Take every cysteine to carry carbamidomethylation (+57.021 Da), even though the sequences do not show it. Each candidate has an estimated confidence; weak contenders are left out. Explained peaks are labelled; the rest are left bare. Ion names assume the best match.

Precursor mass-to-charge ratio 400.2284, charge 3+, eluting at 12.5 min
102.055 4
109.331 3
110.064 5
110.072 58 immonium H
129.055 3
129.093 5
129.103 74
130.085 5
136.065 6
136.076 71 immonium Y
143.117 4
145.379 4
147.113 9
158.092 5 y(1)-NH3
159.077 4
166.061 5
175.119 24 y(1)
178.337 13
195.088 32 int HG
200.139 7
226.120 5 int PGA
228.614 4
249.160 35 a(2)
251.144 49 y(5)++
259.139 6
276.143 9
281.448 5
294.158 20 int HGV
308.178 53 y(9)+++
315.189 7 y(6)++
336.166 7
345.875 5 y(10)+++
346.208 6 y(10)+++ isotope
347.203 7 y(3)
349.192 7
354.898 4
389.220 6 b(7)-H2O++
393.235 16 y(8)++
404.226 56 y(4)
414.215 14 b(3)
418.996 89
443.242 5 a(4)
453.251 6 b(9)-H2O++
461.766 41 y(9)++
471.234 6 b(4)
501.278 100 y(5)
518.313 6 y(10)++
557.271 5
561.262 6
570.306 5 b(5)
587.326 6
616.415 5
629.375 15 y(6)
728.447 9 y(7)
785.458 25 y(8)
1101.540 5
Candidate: YLHGVKPGATR
Reliability: 99%
PTMs: none
Molecular formula: C54H87N17O14
Backbone bonds with an ion: 9 of 10
Organism: Vibrio cholerae
Observed mass: 1197.663 Da

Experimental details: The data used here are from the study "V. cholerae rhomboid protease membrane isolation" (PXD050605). Species of origin: Vibrio cholerae O1 biovar El Tor str. N16961. Cells lysed by French Press, membranes pelleted by ultracentrifugation, SDS-PAGE gel cut into 10 bands, in-gel trypsin digestion, nanoLC-MS/MS on Orbitrap Fusion Lumos, data-dependent acquisition. Experimental condition: strain: N16961; material: membrane fraction; fraction: gel band 10. The protease used was trypsin. The peptides were measured on Orbitrap Fusion Lumos.